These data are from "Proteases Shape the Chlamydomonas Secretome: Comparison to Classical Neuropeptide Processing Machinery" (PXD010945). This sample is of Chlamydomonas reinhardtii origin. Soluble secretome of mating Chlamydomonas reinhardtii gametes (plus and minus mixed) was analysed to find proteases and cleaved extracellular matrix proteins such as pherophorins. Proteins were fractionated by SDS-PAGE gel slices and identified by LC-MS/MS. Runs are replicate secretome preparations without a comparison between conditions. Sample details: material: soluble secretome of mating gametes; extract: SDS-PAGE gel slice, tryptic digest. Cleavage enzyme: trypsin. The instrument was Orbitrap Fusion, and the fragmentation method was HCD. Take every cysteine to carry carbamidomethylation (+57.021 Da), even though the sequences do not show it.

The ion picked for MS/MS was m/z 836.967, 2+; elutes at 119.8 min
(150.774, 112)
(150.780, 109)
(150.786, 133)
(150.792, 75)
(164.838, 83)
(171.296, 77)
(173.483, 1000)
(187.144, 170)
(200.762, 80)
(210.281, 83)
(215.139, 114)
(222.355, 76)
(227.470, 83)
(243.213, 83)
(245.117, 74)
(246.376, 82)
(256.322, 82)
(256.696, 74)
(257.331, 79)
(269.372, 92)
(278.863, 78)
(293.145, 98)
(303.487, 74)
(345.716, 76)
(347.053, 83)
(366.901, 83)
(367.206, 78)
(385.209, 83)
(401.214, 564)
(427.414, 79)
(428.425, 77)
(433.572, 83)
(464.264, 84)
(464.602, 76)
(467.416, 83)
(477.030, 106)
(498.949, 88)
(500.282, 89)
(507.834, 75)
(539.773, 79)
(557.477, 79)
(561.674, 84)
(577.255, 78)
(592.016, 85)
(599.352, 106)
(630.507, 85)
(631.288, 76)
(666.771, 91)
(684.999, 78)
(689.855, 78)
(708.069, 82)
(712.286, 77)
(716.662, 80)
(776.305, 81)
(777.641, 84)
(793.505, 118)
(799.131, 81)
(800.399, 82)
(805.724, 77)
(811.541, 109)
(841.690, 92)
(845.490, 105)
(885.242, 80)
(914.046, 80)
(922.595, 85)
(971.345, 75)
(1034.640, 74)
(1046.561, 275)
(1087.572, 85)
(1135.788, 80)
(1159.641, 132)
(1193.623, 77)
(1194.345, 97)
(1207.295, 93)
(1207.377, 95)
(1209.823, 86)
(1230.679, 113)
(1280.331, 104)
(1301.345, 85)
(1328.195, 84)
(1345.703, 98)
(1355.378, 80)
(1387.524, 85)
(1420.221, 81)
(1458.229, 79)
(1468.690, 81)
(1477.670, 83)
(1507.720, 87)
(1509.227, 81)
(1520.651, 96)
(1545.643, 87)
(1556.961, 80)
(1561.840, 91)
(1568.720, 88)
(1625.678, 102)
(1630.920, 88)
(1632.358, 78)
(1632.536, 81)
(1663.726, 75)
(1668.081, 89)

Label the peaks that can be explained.
y3 = 401.214, y9 = 1046.561, a2 = 187.144, y10 = 1159.641, b2 = 215.139, y11 = 1230.679, y5 = 599.352, y7 = 845.490, y12 = 1345.703, y4 = 500.282

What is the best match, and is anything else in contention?
TLLDALNSFVVVPER, probability 99%

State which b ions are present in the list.
b2.

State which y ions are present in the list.
y3, y4, y5, y7, y9, y10, y11 and y12.